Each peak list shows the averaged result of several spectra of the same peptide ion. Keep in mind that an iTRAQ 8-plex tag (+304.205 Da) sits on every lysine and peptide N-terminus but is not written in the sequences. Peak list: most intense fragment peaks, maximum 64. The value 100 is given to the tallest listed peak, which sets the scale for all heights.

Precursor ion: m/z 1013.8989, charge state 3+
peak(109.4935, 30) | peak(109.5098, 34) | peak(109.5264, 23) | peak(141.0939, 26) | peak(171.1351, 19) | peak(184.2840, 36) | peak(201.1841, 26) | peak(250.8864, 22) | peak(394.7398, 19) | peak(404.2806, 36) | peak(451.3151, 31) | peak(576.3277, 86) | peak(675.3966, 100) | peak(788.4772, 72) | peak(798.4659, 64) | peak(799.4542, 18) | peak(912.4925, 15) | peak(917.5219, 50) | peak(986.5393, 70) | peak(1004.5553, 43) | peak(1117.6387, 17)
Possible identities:
- VGDVIESIQVVSGLENLANPSYK (fairly confident)
Elemental formula: C121[13C]14H223N33[15N]2O43
Matched intensity: 68%
Bonds covered: 9 of 22
Species: Arabidopsis thaliana
Residues whose order the peaks leave open: G2-D3, Q9-N19, P20-Y22
Matched peaks:
451.3151 y1
798.4659 y4
404.2806 b1
576.3277 b3
675.3966 b4
788.4772 b5
917.5219 b6
1004.5553 b7
1117.6387 b8
986.5393 b7-H2O

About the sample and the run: The analysed material came from Arabidopsis thaliana. Fragmentation was carried out by HCD.